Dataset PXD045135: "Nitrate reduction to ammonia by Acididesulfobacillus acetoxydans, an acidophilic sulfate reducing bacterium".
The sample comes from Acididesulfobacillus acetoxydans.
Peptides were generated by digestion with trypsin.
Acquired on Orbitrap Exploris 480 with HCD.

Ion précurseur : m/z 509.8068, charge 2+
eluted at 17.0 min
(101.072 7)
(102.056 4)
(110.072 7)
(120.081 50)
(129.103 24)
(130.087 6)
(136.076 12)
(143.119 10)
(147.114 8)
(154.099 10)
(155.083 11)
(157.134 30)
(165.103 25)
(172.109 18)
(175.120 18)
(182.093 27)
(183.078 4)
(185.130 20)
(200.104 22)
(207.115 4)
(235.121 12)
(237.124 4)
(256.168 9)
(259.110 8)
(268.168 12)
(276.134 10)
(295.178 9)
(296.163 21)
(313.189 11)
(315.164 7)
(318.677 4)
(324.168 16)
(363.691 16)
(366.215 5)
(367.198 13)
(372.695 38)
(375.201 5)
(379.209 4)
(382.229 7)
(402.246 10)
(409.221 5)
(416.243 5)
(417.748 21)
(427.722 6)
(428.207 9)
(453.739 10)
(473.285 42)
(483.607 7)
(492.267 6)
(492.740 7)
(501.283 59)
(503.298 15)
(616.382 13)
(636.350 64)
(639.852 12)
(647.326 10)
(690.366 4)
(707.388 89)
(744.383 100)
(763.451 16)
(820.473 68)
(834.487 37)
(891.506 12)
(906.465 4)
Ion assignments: 175.120 = y1 +R, 375.201 = y3 +AE, 503.298 = y4 +K, 616.382 = y5 +L, 763.451 = y6 +F, 382.229 = y6^2, 834.487 = y7 +A, 417.748 = y7^2, 185.130 = b2 +AI, 256.168 = b3 +A, 157.134 = a2, 102.056 = imm. E, 120.081 = imm. F
Peptide: AIAFLKAER
Match confidence: 0.99
Close rivals: none
Molecular formula: C47H79N13O12
Mass error: +1.9 ppm
Bond coverage: 6 of 8
Protein match: Chromosome partition protein Smc (smc, A0A8S0WHI2)
Observed mass: 1017.599 Da
Residues whose order the peaks leave open: A1-I2, A7-E8